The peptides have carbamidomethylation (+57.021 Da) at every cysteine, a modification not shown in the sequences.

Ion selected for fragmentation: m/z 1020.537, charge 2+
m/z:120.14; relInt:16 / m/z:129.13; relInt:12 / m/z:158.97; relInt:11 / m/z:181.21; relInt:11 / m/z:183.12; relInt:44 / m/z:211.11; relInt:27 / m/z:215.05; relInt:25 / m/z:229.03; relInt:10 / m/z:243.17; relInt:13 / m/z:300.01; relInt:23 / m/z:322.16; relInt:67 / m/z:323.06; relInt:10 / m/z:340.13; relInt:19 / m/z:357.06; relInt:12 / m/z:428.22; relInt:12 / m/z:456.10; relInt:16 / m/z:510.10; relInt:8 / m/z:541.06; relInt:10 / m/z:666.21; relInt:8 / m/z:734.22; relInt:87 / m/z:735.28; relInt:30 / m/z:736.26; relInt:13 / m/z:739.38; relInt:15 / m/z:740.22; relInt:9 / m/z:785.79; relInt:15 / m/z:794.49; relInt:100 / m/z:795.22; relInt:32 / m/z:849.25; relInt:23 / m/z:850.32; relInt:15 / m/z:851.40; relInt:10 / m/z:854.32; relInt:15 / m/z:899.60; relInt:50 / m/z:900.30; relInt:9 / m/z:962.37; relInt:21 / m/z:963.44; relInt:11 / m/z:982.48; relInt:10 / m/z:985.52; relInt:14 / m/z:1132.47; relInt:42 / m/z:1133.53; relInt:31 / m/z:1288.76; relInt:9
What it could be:
- EIPLPSDGVGLIDPISDFR - almost certain, 99%
Elemental formula: C92H146N22O30
Calculated monoisotopic mass: 2039.0575 Da
Matched intensity: 61%
Source protein: ATP-dependent DNA helicase II subunit 2 (ku80, L0CQ20)
Observed mass: 2039.059 Da
Stretches of unproven order: E1-I2, P5-V9, G10-L11, P14-D17, F18-R19
Fragment assignments:
m/z:120.14; relInt:16; assignment:immonium F / m/z:129.13; relInt:12; assignment:? / m/z:158.97; relInt:11; assignment:? / m/z:181.21; relInt:11; assignment:? / m/z:183.12; relInt:44; assignment:? / m/z:211.11; relInt:27; assignment:? / m/z:215.05; relInt:25; assignment:a2 / m/z:229.03; relInt:10; assignment:? / m/z:243.17; relInt:13; assignment:b2 / m/z:300.01; relInt:23; assignment:? / m/z:322.16; relInt:67; assignment:y2 / m/z:323.06; relInt:10; assignment:? / m/z:340.13; relInt:19; assignment:b3 / m/z:357.06; relInt:12; assignment:? / m/z:428.22; relInt:12; assignment:? / m/z:456.10; relInt:16; assignment:? / m/z:510.10; relInt:8; assignment:? / m/z:541.06; relInt:10; assignment:? / m/z:666.21; relInt:8; assignment:? / m/z:734.22; relInt:87; assignment:y6 / m/z:735.28; relInt:30; assignment:y6 iso1 / m/z:736.26; relInt:13; assignment:? / m/z:739.38; relInt:15; assignment:? / m/z:740.22; relInt:9; assignment:? / m/z:785.79; relInt:15; assignment:? / m/z:794.49; relInt:100; assignment:y15^2+ / m/z:795.22; relInt:32; assignment:? / m/z:849.25; relInt:23; assignment:y7 / m/z:850.32; relInt:15; assignment:y7 iso1 / m/z:851.40; relInt:10; assignment:? / m/z:854.32; relInt:15; assignment:? / m/z:899.60; relInt:50; assignment:y17^2+ / m/z:900.30; relInt:9; assignment:? / m/z:962.37; relInt:21; assignment:y8 / m/z:963.44; relInt:11; assignment:y8 iso1 / m/z:982.48; relInt:10; assignment:? / m/z:985.52; relInt:14; assignment:? / m/z:1132.47; relInt:42; assignment:y10 / m/z:1133.53; relInt:31; assignment:y10 iso1 / m/z:1288.76; relInt:9; assignment:y12 or b13-18

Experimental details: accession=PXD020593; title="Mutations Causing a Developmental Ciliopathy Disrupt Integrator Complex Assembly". Species in the dataset: Drosophila melanogaster and Homo sapiens. Conditions of this sample: strain: S2. The peptides result from digestion with trypsin. The spectra were recorded on Orbitrap Fusion. Low-resolution MS/MS; allow 0.5 m/z on fragment masses.